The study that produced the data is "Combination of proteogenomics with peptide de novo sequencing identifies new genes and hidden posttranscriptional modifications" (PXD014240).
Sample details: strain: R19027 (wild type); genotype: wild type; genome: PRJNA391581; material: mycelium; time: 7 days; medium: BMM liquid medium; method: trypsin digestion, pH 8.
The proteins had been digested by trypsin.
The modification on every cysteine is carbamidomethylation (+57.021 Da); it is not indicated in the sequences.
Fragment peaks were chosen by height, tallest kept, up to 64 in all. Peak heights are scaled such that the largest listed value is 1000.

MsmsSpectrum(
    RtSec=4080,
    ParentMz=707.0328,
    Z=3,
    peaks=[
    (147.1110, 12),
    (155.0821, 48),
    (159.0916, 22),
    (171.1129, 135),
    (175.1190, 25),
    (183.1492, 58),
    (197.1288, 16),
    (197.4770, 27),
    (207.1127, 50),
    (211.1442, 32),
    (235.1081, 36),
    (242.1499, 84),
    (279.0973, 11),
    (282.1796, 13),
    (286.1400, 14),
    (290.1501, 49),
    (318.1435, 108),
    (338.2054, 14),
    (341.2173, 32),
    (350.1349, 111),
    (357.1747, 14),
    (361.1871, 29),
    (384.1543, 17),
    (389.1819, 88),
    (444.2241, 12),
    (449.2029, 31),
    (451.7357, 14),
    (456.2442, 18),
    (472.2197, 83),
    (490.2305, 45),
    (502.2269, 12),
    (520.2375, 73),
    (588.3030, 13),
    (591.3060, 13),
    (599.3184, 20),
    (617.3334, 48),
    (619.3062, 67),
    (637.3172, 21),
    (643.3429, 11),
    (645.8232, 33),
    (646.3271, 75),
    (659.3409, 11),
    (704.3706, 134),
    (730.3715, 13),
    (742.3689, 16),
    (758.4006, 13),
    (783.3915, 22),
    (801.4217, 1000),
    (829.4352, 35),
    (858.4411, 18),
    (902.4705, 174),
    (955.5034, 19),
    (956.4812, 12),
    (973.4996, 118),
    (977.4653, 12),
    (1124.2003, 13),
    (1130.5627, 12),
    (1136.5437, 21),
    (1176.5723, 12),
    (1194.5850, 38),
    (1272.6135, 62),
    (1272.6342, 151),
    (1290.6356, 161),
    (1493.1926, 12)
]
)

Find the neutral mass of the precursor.
Take the m/z, subtract 1.00728, multiply what remains by 3, and you get 2118.077 Da.

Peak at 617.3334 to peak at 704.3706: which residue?
A gap of 87.0372 fits serine (S), residue mass 87.0320.

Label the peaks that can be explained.
y_7	801.4217
y_8	902.4705
y_12	1290.6356
y_12-H2O	1272.6342
b_2	171.1129
y_6	704.3706
y_9	973.4996
internal-AYD	350.1349
internal-PGY	318.1435
internal-PGYA	389.1819
b_3	242.1499
b_5	520.2375
b_6	619.3062
internal-PI-CO	183.1492
internal-AY-CO	207.1127
internal-PG	155.0821
y_5	617.3334
internal-PGYAT	490.2305
internal-AY	235.1081
b_8	829.4352
y_12^2+	645.8232
internal-PI	211.1442
internal-VAYD	449.2029
y_1	175.1190
y_12-NH3^2+	637.3172
y_5-H2O	599.3184
y_9-H2O	955.5034
internal-VP	197.1288
y_14-NH3^2+	742.3689
internal-ATPS	357.1747
y_8^2+	451.7357
internal-TPS	286.1400
y_11-H2O^2+	588.3030
y_11-NH3	1176.5723
b_5-H2O	502.2269
y_9-NH3	956.4812
internal-YD	279.0973

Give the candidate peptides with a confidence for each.
AVAYDVPIPGYATPSTNNLR
Est. probability: 99%

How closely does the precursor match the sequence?
The calculated m/z equals 707.0321; accordingly, the error equals +0.9 ppm.

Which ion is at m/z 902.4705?
What appears at m/z 902.4705 is y_8, namely the last 8 residues (TPSTNNLR), charge 1+.